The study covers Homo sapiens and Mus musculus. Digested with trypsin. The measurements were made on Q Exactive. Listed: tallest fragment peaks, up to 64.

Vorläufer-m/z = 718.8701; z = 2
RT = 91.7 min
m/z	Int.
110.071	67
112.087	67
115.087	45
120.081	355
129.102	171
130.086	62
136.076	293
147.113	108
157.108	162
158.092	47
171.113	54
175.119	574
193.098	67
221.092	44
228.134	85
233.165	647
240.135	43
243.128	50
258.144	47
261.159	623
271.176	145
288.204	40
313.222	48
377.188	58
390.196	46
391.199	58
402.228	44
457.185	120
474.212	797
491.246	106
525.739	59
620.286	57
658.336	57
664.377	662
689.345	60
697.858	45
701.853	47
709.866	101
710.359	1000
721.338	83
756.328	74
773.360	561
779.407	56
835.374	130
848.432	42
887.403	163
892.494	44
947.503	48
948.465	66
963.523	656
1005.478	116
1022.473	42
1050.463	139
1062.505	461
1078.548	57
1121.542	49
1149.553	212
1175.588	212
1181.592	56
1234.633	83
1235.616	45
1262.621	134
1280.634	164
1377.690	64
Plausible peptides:
  RMADALDNYVIR (prob. 99%)
Calculated mass: 1435.7242 Da
Intensity explained: 60%
Bond coverage: 10 of 11
Taxon: Homo sapiens
Precursor neutral mass: 1435.726 Da
Residues whose order the peaks leave open: M2-A3
Assignments: 175.119 is y1, 288.204 is y2, 664.377 is y5, 779.407 is y6, 892.494 is y7, 963.523 is y8, 1078.548 is y9, 1280.634 is y11, 474.212 is b4, 658.336 is b6, 773.360 is b7, 887.403 is b8, 1050.463 is b9, 525.739 is b9++, 1149.553 is b10, 1262.621 is b11, 157.108 is y1-H2O, 158.092 is y1-NH3, 271.176 is y2-NH3, 457.185 is b4-NH3, 756.328 is b7-NH3, 1022.473 is a9, 1121.542 is a10, 1234.633 is a11, 709.866 is precursor-H2O++, 710.359 is precursor-NH3++, 112.087 is imm. R-NH3, 136.076 is imm. Y